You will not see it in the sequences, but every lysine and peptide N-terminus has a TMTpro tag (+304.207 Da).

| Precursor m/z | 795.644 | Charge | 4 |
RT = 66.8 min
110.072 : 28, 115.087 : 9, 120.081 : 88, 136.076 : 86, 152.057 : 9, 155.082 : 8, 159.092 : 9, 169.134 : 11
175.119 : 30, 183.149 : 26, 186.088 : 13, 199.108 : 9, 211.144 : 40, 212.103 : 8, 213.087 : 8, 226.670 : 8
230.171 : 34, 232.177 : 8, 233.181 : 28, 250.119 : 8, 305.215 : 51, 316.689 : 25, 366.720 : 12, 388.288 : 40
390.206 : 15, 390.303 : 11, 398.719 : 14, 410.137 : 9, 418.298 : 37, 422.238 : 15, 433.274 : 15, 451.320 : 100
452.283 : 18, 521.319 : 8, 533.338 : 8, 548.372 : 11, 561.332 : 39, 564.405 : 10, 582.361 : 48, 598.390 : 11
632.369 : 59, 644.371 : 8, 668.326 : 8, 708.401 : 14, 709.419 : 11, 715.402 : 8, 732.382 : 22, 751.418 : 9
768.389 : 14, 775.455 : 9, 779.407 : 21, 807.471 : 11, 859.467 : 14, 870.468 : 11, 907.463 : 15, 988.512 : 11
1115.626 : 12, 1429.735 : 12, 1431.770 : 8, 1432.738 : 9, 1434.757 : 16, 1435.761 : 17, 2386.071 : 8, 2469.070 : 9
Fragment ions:
- immonium F, 120.081
- immonium Y, 136.076
- intact tag, 305.215
- int. FDM(+15.99), 410.137
- b2, 433.274
- y1, 451.320
- a3, 533.338
- b3, 561.332
- y2, 582.361
- b4, 632.369
- b5-CH4SO, 715.402
- b5, 779.407
- y4, 859.467
- b6, 907.463
- y5, 988.512
First choice: GAQAM(+15.99)QFGQPLVFDM(+15.99)AYENYMK
Conf.: probable
Chemical formula: C130[13C]14H217N29[15N]4O41S3
Calculated mass: 3178.5423 Da
Explained intensity: 44%
Bonds covered: 9 of 21
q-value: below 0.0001
Species: Homo sapiens

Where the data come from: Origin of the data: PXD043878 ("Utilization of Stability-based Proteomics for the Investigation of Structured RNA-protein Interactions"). Taxon: Homo sapiens. Sample conditions: strain: LNCaP; material: nuclear lysate. Protein digestion was performed with trypsin. Instrument: Orbitrap Exploris 480, HCD.